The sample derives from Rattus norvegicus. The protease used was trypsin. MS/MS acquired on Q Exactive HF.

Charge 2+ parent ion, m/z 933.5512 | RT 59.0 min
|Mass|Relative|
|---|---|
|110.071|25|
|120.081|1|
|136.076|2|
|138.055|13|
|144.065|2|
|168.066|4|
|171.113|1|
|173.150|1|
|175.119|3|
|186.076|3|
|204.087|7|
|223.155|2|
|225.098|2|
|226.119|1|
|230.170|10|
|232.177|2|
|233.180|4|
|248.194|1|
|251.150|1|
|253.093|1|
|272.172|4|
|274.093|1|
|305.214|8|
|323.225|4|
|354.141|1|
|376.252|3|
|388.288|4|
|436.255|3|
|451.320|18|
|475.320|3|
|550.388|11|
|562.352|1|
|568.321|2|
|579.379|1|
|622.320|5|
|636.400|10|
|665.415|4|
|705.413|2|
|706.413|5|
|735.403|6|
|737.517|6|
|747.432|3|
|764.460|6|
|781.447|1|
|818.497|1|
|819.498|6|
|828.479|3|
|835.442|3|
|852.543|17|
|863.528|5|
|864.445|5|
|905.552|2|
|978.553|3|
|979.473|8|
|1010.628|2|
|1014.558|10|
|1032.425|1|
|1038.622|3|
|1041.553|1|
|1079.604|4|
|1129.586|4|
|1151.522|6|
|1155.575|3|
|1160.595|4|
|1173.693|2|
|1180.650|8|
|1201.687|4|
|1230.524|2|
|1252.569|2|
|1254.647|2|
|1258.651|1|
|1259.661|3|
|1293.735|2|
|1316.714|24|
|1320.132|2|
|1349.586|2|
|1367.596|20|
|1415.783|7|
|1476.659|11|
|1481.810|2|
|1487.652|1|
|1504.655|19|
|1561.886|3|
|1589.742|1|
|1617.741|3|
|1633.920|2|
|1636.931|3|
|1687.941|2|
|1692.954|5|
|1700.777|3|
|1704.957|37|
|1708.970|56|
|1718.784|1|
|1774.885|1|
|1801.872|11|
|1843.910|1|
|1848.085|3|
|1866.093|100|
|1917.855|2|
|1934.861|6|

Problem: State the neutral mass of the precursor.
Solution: That works out to 1865.088 Da: (m/z − 1.00728) × 2.

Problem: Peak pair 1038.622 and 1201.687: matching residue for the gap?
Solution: The residue mass of tyrosine (Y) is 163.063, which matches the gap of 163.065.

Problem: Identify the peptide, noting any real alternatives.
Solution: (+304.21)-K(+304.21)DWYDVK(+304.21) (prob. 0.99)

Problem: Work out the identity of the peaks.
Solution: 136.076 is Y immonium | 305.214 is whole tag | 451.320 is y1 | 550.388 is y2 | 665.415 is y3 | 737.517 is b1 | 828.479 is y4 | 852.543 is b2 | 1010.628 is a3 | 1014.558 is y5 | 1038.622 is b3 | 1129.586 is y6 | 1173.693 is a4 | 1201.687 is b4 | 1316.714 is b5 | 1415.783 is b6 | 1866.093 is precursor

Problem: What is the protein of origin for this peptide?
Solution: Small ribosomal subunit protein eS1 (Rps3a, P49242), residues 28 to 34; the same sequence is also encoded elsewhere (other genes: 3).